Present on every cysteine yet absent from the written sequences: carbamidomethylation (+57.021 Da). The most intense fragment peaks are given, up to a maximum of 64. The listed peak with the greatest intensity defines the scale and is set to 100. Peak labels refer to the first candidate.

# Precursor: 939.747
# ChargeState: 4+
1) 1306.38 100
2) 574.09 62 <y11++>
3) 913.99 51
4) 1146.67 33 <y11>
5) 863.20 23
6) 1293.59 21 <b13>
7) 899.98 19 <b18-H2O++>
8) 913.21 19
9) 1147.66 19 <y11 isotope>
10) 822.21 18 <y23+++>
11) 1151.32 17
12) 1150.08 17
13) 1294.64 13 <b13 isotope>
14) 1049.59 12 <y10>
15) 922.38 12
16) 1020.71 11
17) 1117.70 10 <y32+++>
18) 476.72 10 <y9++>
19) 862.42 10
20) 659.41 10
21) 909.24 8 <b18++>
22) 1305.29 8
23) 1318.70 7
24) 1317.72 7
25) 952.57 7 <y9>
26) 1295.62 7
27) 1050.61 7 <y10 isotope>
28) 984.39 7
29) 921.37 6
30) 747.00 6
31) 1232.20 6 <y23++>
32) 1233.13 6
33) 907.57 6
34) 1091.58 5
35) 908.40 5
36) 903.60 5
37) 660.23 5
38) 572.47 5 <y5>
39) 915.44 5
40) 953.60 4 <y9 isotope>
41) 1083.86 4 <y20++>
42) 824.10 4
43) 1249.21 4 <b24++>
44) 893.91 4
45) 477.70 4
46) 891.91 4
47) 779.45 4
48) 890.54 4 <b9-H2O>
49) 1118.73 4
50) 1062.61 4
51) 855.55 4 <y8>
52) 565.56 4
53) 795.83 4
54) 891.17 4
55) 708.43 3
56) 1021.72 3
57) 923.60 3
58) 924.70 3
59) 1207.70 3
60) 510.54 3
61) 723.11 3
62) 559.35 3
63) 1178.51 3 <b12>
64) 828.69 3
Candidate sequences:
  VPLPPTDTSAQADPEAPEKPDKVLLPPPPADKPAEK (confidence 90%)
Mods: none; Share of listed intensity explained: 40%; Backbone bonds with an ion: 11 of 35; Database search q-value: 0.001; Protein's organism: Mus musculus; Precursor neutral mass: 3754.959 Da; Order not fixed by the main ion series: V1-P4, P5-A12, P14-A16, P17-E18, K19-L24, P29-D31, K32-K36

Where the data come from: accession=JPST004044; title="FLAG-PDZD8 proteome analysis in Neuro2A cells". Species sampled: Mus musculus. Recorded for this sample: strain: Neuro2A; material: cells; extract: FLAG immunoprecipitate. The peptides come from proteins digested with trypsin. Instrument used: LTQ Orbitrap. Fragments were measured at unit resolution, so match them within 0.5 m/z.